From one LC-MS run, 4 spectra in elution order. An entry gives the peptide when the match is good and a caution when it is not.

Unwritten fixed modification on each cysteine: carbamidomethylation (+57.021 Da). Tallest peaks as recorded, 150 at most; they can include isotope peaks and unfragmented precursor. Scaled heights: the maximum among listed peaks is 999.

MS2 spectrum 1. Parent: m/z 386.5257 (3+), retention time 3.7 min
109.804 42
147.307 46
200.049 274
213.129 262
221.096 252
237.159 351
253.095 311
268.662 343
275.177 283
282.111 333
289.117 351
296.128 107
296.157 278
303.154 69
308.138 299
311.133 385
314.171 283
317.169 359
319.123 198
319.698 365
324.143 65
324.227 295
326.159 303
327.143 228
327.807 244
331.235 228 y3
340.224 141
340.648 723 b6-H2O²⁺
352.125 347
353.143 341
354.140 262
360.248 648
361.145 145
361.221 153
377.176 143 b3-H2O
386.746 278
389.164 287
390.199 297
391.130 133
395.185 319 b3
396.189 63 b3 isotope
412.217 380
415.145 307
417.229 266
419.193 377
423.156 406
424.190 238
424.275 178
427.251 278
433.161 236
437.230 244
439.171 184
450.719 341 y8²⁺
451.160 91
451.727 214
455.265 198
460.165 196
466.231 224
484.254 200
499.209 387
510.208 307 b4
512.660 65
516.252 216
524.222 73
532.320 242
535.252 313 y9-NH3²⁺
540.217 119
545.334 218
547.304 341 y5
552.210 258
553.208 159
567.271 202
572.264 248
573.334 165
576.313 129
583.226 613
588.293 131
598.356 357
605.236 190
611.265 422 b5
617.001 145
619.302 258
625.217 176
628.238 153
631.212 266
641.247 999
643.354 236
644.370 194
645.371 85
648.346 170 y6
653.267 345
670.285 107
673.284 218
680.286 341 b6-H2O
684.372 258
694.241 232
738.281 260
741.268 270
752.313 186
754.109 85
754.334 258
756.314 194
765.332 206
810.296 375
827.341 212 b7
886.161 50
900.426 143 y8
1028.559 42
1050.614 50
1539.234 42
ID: AWHDTSEAIK, fair

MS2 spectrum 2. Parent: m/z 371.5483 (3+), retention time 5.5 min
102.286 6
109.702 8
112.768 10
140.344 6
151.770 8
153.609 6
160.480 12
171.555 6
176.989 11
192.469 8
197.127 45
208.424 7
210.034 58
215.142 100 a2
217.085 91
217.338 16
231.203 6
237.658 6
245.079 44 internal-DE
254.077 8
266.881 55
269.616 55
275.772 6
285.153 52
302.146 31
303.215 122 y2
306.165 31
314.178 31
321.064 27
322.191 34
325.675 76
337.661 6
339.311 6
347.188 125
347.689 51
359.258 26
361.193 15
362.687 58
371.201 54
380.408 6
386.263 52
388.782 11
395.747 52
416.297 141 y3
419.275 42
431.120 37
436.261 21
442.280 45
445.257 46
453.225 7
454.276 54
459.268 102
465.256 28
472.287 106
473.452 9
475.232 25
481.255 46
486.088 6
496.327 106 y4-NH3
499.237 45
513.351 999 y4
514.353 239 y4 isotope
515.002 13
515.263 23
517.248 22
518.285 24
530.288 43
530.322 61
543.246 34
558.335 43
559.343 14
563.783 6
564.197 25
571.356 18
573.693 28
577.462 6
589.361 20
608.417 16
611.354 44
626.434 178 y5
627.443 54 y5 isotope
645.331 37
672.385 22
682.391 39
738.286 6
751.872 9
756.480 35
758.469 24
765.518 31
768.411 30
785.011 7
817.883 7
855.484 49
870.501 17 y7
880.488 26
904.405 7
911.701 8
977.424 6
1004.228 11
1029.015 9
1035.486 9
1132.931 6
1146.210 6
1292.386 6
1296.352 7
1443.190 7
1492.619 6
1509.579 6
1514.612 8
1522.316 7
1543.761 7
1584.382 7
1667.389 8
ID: EIDELPLKR, firm
PTMs: none; Molecular formula: C49H85N13O16; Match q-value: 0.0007; Species: Acetivibrio thermocellus

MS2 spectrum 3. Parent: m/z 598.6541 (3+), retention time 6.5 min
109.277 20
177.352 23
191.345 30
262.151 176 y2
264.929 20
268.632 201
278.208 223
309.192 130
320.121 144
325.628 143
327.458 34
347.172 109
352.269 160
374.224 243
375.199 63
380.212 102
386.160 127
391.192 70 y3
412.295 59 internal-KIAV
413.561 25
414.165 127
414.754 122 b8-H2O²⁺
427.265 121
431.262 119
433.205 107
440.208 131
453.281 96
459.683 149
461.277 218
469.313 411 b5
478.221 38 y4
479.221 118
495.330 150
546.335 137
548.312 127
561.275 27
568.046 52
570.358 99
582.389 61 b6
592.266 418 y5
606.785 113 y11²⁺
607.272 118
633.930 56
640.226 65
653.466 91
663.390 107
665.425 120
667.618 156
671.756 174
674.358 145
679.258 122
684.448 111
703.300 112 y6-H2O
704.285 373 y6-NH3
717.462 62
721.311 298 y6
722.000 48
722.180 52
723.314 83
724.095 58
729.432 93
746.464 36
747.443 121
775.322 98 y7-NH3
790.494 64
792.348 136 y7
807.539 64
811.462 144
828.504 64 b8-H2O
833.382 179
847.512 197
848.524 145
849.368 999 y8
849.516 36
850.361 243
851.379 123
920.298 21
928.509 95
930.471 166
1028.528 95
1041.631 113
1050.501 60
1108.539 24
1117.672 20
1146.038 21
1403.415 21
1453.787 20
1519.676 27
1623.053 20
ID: GKIAVLYTVGAENSESR, firm
PTMs: none; Molecular formula: C77H128N22O27; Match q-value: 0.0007; Species: Acetivibrio thermocellus

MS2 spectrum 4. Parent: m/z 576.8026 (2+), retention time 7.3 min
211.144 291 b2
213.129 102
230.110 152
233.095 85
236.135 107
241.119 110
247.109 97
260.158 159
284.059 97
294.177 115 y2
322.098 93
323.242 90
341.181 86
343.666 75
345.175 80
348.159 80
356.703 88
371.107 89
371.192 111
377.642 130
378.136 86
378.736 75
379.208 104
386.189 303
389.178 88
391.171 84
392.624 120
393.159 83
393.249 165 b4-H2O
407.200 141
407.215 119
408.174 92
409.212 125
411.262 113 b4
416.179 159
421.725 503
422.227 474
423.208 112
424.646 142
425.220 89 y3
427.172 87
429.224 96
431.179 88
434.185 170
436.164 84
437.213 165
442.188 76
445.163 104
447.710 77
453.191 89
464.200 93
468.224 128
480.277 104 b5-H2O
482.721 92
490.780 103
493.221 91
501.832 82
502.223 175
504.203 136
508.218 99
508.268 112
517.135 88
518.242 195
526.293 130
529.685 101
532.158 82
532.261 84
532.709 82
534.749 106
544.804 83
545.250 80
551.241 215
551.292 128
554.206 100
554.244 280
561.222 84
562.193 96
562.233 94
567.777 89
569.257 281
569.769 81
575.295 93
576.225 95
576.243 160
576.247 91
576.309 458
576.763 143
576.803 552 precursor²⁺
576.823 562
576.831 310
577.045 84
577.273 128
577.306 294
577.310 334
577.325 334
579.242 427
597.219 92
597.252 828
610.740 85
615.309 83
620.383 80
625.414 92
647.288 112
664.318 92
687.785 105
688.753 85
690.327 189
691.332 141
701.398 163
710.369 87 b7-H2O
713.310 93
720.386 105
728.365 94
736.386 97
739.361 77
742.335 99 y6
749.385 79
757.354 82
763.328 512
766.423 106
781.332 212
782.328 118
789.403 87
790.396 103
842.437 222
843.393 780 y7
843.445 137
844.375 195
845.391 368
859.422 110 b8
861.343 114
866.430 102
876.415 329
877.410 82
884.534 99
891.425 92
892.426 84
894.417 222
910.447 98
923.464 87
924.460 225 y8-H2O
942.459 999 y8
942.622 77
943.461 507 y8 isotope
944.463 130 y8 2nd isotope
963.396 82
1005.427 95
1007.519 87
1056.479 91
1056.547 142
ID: PLVTSTEMFK, firm
PTMs: none; Molecular formula: C52H85N11O16S; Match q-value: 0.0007; Species: Acetivibrio thermocellus

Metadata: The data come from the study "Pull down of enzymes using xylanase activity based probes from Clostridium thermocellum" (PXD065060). Organism: Acetivibrio thermocellus DSM 2360. Digest: trypsin. Instrument of acquisition: timsTOF HT.